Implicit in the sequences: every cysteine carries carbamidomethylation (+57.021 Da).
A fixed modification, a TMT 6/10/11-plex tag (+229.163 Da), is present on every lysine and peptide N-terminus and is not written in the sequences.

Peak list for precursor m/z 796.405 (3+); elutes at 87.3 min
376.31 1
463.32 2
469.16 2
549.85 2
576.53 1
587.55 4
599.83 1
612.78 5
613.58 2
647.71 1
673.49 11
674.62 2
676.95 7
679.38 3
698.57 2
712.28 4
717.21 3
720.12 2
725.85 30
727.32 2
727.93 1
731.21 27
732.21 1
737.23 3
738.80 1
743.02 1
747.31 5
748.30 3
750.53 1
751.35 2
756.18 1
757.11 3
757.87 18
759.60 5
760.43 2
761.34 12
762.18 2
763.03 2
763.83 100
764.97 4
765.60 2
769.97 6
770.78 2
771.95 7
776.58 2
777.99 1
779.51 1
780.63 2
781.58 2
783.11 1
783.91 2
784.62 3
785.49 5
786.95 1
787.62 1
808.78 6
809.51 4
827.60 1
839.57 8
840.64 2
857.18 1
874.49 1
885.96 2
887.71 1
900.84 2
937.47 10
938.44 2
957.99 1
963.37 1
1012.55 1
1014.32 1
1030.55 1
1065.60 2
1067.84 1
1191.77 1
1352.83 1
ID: KPGNNEGS[Phospho]GAPS[Phospho]PLSK
ID confidence: 99%
Chemical formula: C88[13C]12H168N23[15N]3O36P2
Calculated mass: 2386.1903 Da
Share of listed intensity explained: 56%
Organism: Mus musculus
Neutral mass: 2386.193 Da
Order taken from the database: P2-E6, G7-A10, P11-S12, P13-L14, S15-K16
What each peak is:
y(2) 463.32
b(6) 2+ 549.85
b(1) 587.55
b(8)-H3PO4 2+ 612.78
y(4) 673.49
y(4) iso1 674.62
b(10)-H3PO4 2+ 676.95
b(10) 2+ 725.85
y(12)-H2O 2+ 757.87
prec-H3PO4 3+ 763.83
b(11)-H2O 2+ 765.60
b(12)-H3PO4 2+ 808.78
y(6)-H3PO4 839.57
y(6)-H3PO4 iso1 840.64
y(6) 937.47
y(6) iso1 938.44

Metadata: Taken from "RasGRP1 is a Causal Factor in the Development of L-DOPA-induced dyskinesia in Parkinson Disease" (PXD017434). Material from Mus musculus was analysed. Recorded for this sample: material: striatum; treatment: L-DOPA; extract: phosphopeptide enrichment (Fe-NTA). Cleavage enzyme: trypsin. These are CID spectra acquired on Orbitrap Fusion. Fragments were measured at unit resolution, so match them within 0.5 m/z.